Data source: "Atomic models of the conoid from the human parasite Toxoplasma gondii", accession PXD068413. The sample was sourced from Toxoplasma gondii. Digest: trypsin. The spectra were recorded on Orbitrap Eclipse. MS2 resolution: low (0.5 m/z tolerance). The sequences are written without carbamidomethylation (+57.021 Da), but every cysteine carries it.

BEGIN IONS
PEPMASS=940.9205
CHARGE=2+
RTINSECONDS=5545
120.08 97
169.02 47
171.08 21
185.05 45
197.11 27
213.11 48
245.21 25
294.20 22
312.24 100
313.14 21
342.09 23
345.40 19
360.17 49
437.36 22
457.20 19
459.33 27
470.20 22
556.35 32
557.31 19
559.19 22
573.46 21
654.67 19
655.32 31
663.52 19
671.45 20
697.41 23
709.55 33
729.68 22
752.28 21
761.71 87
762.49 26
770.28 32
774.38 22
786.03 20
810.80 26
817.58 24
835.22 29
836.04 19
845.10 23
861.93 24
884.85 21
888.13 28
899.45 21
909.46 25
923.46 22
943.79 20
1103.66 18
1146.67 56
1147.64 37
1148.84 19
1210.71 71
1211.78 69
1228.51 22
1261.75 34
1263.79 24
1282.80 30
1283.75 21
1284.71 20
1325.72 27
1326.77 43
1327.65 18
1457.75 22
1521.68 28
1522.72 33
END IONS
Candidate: DPFPVDPDVEDVFDM(ox)K
Match confidence: very high, 99%
PTMs: oxidation on M15; Molecular formula: C84H121N17O30S; Mass error: +4.2 ppm; Bonds covered: 9 of 15; Measured neutral mass: 1879.826 Da; Residues whose order the peaks leave open: D1-P2, P7-V9, V12-D14, M15-K16
Peaks accounted for:
294.20 → y2
655.32 → y5
770.28 → y6
899.45 → y7
1210.71 → y10
663.52 → y11 2+
1521.68 → y13
761.71 → y13 2+
835.22 → y14 2+
213.11 → b2
360.17 → b3
457.20 → b4
671.45 → b6
342.09 → b3-H2O
185.05 → a2
556.35 → y4 or b5
1325.72 → b12 or y11
120.08 → F immonium
1211.78 → y10 M+1
1522.72 → y13 M+1